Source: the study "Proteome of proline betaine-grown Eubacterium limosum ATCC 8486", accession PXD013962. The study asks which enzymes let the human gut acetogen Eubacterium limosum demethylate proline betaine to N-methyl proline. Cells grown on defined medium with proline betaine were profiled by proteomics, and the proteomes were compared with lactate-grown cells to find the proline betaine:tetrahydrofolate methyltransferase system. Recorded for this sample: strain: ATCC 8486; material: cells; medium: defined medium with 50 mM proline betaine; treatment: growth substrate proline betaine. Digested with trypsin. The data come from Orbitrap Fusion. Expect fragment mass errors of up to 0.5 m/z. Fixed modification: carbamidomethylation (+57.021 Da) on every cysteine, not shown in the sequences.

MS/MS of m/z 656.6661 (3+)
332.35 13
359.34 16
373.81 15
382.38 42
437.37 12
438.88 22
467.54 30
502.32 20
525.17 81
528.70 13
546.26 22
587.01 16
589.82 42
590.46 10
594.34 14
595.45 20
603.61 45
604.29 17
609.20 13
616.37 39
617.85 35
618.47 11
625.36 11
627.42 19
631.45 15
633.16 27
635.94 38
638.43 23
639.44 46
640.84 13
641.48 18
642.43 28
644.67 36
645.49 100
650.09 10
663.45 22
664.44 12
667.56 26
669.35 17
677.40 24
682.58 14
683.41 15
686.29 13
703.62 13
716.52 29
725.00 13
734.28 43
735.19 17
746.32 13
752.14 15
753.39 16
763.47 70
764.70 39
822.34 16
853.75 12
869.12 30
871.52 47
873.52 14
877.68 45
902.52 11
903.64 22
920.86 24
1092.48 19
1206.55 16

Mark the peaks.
{"332.35": "y3 +NAK", "502.32": "y5 +GL", "616.37": "y6 +N", "763.47": "y7 +F", "382.38": "y7^2+", "438.88": "y8^2+ +I", "467.54": "y9^2+ +G", "525.17": "y10^2+ +D", "617.85": "y11^2+ +W", "877.68": "y16^2+", "663.45": "b6", "1092.48": "b10", "603.61": "b11^2+ +I", "546.26": "b5-H2O", "594.34": "b11-H2O^2+", "725.00": "b13-H2O^2+", "734.28": "b7 or b13^2+", "753.39": "y14^2+ or b14-H2O^2+", "902.52": "b8-H2O or b17-H2O^2+", "664.44": "b6 13C"}

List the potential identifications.
VDFTTVAWDGIFNGLNAK 0.99

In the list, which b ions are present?
b6, b10 and b11.